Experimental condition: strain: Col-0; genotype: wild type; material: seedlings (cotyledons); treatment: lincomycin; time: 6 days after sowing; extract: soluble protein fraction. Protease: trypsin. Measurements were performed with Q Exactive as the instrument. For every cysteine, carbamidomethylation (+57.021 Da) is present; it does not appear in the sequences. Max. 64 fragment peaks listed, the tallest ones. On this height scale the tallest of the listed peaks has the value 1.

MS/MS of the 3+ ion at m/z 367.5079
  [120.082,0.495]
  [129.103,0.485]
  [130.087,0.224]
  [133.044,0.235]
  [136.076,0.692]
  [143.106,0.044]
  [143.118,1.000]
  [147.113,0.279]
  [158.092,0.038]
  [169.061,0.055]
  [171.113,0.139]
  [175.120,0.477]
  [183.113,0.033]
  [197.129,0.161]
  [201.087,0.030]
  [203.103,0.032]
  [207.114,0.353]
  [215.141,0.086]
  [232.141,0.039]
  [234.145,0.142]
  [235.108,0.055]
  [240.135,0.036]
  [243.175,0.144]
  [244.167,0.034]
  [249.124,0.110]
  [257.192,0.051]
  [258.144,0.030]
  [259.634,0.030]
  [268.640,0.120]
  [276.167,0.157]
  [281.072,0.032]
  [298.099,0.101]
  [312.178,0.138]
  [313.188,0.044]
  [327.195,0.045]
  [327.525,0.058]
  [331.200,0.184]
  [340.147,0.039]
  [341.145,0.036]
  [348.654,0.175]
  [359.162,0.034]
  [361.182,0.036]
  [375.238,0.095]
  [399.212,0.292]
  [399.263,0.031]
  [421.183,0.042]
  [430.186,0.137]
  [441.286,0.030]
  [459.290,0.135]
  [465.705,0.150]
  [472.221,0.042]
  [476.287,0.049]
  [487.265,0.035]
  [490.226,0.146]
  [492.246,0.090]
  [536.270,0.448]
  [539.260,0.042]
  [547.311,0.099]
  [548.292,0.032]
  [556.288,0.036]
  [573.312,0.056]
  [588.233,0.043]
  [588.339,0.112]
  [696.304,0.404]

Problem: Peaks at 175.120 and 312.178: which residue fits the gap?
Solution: With a residue mass of 137.059, histidine (H) matches the gap of 137.058.

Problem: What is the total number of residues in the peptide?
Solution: The peptide is 9 residues long.

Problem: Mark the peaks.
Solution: 143.12 -> a2 | 136.08 -> Y immonium | 175.12 -> y1 | 536.27 -> y4 | 696.30 -> y5 | 207.11 -> internal AY-CO | 399.21 -> y3 | 133.04 -> C(cam) immonium | 348.65 -> y5 2+ | 465.71 -> y7 2+ | 171.11 -> b2 | 312.18 -> y2 | 430.19 -> y6 2+ | 268.64 -> y4 2+ | 298.10 -> internal CH | 235.11 -> internal AY | 421.18 -> y6-H2O 2+ | 158.09 -> y1-NH3 | 259.63 -> y4-H2O 2+

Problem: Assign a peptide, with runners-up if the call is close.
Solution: GIAYCHSHR [0.99]

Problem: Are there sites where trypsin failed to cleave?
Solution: No missed sites.

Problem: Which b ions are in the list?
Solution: b2.